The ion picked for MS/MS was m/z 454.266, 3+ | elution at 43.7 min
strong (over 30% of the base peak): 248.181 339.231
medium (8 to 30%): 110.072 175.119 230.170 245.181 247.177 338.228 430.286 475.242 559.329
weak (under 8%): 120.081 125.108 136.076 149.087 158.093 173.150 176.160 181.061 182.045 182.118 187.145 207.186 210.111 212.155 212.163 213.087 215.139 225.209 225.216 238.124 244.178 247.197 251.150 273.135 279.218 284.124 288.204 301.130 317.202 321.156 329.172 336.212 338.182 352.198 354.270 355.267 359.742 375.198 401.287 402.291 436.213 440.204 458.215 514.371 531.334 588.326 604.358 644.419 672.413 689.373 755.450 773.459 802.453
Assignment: (+229.16)-SLEITIHYR - 0.99
Formula: C59[13C]4H102N15[15N]O17; Calculated mass: 1359.7713 Da; Intensity explained: 37%; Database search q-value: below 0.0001; Precursor neutral mass: 1359.776 Da
Peak assignments: 559.329 [b3], 230.170 [tag ion], 475.242 [y3], 175.119 [y1], 430.286 [b2], 110.072 [immonium H], 238.124 [y3++], 338.182 [y2], 689.373 [y5], 317.202 [b1], 672.413 [b4], 588.326 [y4], 531.334 [a3], 402.291 [a2], 458.215 [y3-NH3], 755.450 [b5-H2O], 644.419 [a4], 773.459 [b5], 158.093 [y1-NH3], 321.156 [y2-NH3], 136.076 [immonium Y], 802.453 [y6], 352.198 [internal TIH]

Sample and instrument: Material from Synechococcus elongatus PCC 7942 = FACHB-805 was analysed. Acetone precipitation, TFE-assisted reduction/alkylation, trypsin/LysC digestion, C18 StageTip cleanup, TMT labelling and pooling; nanoLC C18 125-min gradient on Q Exactive HF-X, top-15 HCD DDA. Sample details: strain: PCC 7942; method: TMT labelling, nanoLC-MS/MS Q Exactive HF-X, HCD DDA; mixed conditions: uninduced, 2 h induced, 4 h induced degron system (3 replicates each). Peptides were produced with trypsin as the protease.